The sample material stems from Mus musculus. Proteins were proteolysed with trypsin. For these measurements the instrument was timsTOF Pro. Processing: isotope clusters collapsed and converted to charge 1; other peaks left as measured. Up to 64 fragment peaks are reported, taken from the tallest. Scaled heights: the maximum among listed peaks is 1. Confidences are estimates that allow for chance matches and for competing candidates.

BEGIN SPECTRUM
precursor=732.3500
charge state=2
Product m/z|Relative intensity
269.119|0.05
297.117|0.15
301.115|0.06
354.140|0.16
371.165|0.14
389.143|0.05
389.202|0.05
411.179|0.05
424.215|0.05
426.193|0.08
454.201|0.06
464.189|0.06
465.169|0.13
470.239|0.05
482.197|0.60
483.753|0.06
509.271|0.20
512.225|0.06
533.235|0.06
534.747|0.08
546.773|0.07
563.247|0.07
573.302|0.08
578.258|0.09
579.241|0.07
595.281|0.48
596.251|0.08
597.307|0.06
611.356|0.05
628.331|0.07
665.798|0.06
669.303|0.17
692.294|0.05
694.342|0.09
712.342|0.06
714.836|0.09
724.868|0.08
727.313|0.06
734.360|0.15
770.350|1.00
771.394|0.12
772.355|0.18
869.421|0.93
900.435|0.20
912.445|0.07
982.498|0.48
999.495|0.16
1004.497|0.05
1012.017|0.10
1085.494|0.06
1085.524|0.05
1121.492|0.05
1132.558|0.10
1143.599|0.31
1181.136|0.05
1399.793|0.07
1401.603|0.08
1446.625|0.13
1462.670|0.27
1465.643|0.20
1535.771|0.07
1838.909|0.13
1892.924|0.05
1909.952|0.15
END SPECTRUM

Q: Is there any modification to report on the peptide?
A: Yes; cyclisation to pyroglutamate on the N-terminus and carbamidomethylation on C9.

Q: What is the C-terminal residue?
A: Lysine, K.

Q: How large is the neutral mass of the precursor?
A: It is 1462.685 Da, since (m/z − 1.00728) × 2 gives that value.

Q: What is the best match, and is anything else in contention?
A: (pyro)-QGQGQLVTC(cam)SGAFK
Certainty: very high

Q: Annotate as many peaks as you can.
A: 297.117 = b3; 354.140 = b4; 371.165 = internal-GQGQ; 454.201 = a5; 464.189 = b5-H2O; 465.169 = b5-NH3; 482.197 = b5; 509.271 = y5; 546.773 = y10-H2O^2+; 578.258 = b6-NH3; 595.281 = b6; 669.303 = y6; 694.342 = b7; 770.350 = y7; 869.421 = y8; 982.498 = y9

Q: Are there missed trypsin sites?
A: No.

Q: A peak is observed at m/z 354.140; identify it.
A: mz=354.140; ion=b4; description=the first 4 residues (QGQG), charge 1+

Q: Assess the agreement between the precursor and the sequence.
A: With a calculated m/z of 732.3510, the error comes to -1.4 ppm.